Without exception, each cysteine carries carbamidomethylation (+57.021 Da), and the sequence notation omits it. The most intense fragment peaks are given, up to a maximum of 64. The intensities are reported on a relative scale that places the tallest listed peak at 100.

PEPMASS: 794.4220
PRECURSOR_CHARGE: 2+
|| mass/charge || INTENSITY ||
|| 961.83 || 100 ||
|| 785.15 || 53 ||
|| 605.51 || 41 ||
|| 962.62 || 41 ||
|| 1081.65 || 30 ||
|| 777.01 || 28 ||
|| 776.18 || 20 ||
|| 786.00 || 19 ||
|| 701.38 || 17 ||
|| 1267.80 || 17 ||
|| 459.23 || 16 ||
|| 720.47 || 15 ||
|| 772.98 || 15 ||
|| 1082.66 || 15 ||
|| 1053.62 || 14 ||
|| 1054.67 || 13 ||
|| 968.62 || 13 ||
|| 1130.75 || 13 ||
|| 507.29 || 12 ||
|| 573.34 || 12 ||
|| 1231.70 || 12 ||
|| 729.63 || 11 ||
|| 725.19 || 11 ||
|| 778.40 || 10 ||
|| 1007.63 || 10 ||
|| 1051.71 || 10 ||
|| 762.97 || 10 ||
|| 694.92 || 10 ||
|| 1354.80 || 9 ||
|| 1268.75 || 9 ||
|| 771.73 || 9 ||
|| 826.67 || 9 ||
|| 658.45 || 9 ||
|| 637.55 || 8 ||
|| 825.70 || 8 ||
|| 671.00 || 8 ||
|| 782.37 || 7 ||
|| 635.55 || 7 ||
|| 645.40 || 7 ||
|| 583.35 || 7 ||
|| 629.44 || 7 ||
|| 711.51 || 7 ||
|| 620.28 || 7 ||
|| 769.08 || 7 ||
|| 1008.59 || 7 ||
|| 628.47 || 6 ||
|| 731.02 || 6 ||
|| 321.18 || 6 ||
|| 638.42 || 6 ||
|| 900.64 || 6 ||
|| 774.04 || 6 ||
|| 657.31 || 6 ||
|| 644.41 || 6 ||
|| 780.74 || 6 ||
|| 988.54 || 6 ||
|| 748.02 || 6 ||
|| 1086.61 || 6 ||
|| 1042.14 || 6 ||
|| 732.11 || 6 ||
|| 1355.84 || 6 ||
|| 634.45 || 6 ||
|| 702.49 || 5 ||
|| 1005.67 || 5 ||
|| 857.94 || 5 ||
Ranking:
1) SLRPEQVSALWSSK [99%]
Modified residues: none
Molecular formula: C70H114N20O22
Bond coverage: 8 of 13
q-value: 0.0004
Observed mass: 1586.829 Da
Order not fixed by the main ion series: S1-R3, P4-E5, S8-A9, S13-K14
Marked peaks: {"785.15": "prec-H2O++", "1081.65": "b10", "1267.80": "b11", "1082.66": "b10 iso1", "1053.62": "a10", "968.62": "b9", "507.29": "y4", "1231.70": "y11", "778.40": "y7", "1354.80": "b12", "1268.75": "b11 iso1", "583.35": "b5", "711.51": "b6", "620.28": "y5", "321.18": "y3", "988.54": "y9-NH3", "1355.84": "b12 iso1", "1005.67": "y9"}

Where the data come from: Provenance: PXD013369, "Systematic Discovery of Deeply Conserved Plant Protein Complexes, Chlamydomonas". Species sampled: Chlamydomonas reinhardtii. Experimental condition: run type: fraction series; strain: UTEX 2337 (cell wall-less); material: whole cells; extract: nuclear extract (CelLytic PN kit); method: size exclusion fractionation (BioSep-SEC-s4000), Orbitrap Fusion; fraction: 34. The digestion used trypsin. Fragment m/z values are accurate only to about 0.5.